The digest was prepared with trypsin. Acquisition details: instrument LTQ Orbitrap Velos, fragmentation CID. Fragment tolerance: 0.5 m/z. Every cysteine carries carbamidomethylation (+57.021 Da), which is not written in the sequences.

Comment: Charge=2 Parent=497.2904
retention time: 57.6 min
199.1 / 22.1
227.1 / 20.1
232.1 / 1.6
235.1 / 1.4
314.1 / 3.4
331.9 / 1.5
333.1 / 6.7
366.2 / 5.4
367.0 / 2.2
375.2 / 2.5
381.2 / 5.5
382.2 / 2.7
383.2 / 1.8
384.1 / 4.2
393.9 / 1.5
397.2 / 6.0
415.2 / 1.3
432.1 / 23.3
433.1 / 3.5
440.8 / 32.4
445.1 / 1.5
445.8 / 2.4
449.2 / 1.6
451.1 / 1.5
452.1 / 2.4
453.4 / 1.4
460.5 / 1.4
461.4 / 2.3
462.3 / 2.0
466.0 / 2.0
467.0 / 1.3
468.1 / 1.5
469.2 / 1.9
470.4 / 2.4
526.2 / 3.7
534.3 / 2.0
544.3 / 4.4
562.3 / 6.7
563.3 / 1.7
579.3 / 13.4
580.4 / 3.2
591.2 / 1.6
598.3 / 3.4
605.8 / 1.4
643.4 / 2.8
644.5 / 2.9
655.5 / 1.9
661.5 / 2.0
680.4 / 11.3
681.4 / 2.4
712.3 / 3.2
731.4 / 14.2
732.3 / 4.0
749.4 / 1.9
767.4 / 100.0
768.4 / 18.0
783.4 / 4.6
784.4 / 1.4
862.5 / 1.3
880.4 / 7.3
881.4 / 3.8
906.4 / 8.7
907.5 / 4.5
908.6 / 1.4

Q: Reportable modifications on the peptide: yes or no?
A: Negative.

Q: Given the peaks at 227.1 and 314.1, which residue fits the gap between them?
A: The gap amounts to 87.0; the matching residue is serine (S) at residue mass 87.0.

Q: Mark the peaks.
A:
333.1: y3
579.3: y5
680.4: y6
767.4: y7
880.4: y8
440.8: y8++
227.1: b2
314.1: b3
397.2: b4-H2O
544.3: b5-H2O
643.4: b6-H2O
199.1: a2
580.4: y5 iso1
681.4: y6 iso1
768.4: y7 iso1
881.4: y8 iso1

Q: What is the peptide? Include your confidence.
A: IISTFVTGR (99%)